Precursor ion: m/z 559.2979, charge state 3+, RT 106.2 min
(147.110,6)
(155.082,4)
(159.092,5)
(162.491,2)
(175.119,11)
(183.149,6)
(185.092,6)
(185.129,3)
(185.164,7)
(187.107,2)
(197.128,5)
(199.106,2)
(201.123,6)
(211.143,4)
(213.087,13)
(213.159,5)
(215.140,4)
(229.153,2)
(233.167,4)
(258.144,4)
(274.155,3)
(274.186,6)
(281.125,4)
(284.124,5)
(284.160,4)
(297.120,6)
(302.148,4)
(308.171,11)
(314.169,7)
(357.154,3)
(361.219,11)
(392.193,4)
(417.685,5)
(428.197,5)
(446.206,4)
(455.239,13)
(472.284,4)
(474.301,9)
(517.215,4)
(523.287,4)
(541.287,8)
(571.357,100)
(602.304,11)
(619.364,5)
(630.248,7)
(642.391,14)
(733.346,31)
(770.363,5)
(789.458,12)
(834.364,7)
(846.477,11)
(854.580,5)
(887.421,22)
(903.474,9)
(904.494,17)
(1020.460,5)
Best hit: [Carbamidomethyl]-LHFFMPGFAPLVSR
Confidence: 45%
Other candidates: LH[Carbamidomethyl]FFMPGFAPLVSR (25%)
The site of the modification is ambiguous.
Peak annotations, assuming the first: y1 (175.119); y3 (361.219); y4 (474.301); y5 (571.357); y6 (642.391); y7 (789.458); y8 (846.477); b2 (308.171); b3 (455.239); b4 (602.304); b5 (733.346); b7 (887.421); internal PG (155.082); internal PL-CO (183.149); internal LV-CO (185.164); internal VS (187.107); internal PL (211.143); internal LV (213.159); internal PGF (302.148)

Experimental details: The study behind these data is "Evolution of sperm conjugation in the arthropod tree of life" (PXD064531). Protease: trypsin. Mass spectrometer used: Orbitrap Fusion Lumos.